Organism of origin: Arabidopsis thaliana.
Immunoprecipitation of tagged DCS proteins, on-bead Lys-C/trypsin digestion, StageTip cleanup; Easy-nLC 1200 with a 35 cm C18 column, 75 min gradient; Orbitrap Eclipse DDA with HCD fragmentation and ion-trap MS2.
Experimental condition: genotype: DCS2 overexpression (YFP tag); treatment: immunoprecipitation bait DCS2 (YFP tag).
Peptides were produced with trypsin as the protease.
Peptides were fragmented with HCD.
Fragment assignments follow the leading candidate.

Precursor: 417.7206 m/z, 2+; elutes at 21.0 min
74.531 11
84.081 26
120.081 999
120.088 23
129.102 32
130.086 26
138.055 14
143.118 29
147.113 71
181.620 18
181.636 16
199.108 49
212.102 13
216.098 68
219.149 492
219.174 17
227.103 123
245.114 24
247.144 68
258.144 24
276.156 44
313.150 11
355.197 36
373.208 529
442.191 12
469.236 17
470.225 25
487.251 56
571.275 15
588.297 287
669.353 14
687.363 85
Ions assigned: 84.08 [imm. K-17] | 120.08 [imm. F] | 129.10 [y1-18] | 130.09 [y1-17] | 147.11 [y1] | 199.11 [PE-28 internal] | 212.10 [NP internal] | 216.10 [TN internal] | 219.15 [a2] | 227.10 [PE internal] | 247.14 [b2] | 258.14 [y2-18] | 276.16 [y2] | 313.15 [TNP internal] | 355.20 [y3-18] | 373.21 [y3] | 442.19 [TNPE internal] | 469.24 [y4-18] | 470.23 [y4-17] | 487.25 [y4] | 571.28 [y5-17] | 588.30 [y5] | 669.35 [y6-18] | 687.36 [y6]
Proposed sequence: FVTNPEK
ID confidence: 99%
Molecular formula: C38H59N9O12
Calculated mass: 833.4283 Da
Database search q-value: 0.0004
Specificity: one end was not made by the enzyme